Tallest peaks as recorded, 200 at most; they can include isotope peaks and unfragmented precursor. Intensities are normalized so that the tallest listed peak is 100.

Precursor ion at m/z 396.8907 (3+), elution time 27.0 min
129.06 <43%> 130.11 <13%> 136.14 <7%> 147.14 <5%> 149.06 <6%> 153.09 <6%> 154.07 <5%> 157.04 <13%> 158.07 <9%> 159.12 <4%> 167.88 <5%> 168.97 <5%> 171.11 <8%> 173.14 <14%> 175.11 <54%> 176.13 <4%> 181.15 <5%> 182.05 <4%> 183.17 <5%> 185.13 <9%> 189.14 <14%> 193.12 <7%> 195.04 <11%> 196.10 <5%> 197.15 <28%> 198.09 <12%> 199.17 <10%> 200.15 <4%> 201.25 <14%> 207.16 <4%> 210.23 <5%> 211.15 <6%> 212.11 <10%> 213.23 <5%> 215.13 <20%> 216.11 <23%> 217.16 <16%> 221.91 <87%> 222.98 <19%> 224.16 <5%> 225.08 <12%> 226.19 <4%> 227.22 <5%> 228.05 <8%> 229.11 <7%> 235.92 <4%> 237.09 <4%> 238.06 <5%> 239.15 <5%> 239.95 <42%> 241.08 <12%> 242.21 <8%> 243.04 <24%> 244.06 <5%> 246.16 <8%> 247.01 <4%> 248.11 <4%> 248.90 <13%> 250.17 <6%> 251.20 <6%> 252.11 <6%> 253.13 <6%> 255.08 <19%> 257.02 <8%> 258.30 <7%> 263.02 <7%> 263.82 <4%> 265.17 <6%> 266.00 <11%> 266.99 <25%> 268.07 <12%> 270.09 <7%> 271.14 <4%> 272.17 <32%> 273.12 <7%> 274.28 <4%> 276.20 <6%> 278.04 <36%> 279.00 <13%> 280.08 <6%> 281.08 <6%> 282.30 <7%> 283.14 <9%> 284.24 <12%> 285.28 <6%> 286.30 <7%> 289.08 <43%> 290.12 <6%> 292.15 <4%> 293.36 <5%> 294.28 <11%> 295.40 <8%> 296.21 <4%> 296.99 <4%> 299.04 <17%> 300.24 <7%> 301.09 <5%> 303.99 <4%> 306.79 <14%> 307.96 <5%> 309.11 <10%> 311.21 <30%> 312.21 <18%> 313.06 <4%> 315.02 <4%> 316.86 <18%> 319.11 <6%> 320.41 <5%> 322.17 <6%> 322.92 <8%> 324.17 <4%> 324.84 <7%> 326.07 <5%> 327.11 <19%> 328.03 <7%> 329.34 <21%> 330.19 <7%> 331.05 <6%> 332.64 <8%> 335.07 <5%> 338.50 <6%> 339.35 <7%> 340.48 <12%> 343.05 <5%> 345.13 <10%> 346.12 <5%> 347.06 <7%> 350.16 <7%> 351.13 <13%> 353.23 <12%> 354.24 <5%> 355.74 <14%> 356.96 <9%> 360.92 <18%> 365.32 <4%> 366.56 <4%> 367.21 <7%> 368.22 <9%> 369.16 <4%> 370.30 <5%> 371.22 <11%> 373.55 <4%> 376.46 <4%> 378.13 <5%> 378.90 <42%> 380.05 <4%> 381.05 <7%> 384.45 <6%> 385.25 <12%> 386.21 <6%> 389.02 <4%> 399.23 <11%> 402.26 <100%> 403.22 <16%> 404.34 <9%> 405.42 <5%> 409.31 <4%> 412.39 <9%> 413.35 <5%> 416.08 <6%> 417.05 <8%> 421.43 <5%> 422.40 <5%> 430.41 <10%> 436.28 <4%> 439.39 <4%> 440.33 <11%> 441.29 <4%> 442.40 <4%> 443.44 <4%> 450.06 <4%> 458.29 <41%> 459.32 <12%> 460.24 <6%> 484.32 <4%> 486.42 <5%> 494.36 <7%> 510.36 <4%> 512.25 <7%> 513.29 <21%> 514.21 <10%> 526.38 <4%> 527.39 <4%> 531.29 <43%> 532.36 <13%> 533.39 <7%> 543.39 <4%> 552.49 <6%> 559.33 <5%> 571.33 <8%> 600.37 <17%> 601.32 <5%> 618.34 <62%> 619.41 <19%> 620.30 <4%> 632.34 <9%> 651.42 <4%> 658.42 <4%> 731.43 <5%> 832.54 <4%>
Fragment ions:
y1 175.11
y5 531.29
y6 632.34
y6(2+) 316.86
b2 216.11
b9(2+) 458.29
b3-18 311.21
y5 isotope 532.36
Candidate peptides: {"QSILDTVASVR": 0.70, "KGLSTIGEEVR": 0.15}
More than one sequence is compatible with the scan.
Precursor neutral mass: 1187.650 Da

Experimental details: Derived from Arabidopsis thaliana. The sample: treatment: mock; material: cotyledons (VISUAL assay); time: 30 min treatment; extract: anti-GFP immunoprecipitate, MAKR5 gel band 60-100 kDa. Digestion enzyme: trypsin. Source instrument: Orbitrap Fusion. Fragment tolerance: 0.5 m/z.